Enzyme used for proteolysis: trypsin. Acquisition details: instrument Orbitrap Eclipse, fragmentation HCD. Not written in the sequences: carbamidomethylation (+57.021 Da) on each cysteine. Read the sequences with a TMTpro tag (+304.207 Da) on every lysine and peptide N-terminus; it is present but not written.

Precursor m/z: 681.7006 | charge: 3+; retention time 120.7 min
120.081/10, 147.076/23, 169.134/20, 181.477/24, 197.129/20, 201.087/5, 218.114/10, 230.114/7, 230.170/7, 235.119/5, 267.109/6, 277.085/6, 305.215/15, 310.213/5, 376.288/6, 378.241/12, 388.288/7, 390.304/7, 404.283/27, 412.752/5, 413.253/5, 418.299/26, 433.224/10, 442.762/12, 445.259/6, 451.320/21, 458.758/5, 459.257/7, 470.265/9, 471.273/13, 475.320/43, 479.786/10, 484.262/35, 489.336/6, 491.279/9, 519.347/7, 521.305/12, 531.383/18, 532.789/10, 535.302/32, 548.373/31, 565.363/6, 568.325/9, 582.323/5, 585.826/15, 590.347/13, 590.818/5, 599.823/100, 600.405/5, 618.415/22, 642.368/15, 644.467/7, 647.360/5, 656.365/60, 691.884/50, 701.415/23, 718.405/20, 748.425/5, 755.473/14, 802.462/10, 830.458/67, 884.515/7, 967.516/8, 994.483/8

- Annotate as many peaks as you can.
    147.076 y1
  218.114 y2
  418.299 b1
  519.347 b2
  618.415 b3
  755.473 b4
  378.241 b4++
  884.515 b5
  442.762 b5++
  471.273 b6++
  535.302 b7++
  599.823 b8++
  656.365 b9++
  691.884 b10++
  748.425 b11++
  201.087 y2-NH3
  600.405 b3-H2O
  590.818 b8-H2O++
  647.360 b9-H2O++
  390.304 a1
  267.109 internal-HE
  305.215 tag ion

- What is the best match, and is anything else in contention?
  LTVHEGQELALGCLAQ (99%)